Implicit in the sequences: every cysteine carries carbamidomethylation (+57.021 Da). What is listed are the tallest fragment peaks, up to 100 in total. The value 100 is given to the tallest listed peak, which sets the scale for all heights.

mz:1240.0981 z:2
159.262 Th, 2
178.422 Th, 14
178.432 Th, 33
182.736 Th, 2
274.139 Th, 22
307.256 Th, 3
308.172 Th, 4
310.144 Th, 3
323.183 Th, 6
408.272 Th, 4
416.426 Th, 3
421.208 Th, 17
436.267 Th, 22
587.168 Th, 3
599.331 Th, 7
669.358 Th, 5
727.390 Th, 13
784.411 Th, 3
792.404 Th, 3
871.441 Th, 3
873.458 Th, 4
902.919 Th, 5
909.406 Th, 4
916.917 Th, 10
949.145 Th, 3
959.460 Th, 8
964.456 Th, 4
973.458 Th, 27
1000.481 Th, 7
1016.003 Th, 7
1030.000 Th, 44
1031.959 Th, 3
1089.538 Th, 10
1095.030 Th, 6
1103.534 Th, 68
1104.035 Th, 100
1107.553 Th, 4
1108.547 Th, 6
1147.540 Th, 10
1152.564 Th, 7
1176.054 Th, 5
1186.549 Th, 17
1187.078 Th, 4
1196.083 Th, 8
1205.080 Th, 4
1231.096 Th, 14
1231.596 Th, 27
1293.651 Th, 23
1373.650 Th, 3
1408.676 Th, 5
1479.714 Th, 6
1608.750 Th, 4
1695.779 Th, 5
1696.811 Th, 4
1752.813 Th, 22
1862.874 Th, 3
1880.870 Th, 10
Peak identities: none
Interpretation: unidentified
Observed mass: 2478.182 Da

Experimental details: Organism of origin: Homo sapiens. Sample details: material: synovial fluid, immunoprecipitated; clinical group: rheumatoid arthritis. Digested with trypsin. Recorded with HCD fragmentation (instrument: Orbitrap Fusion Lumos).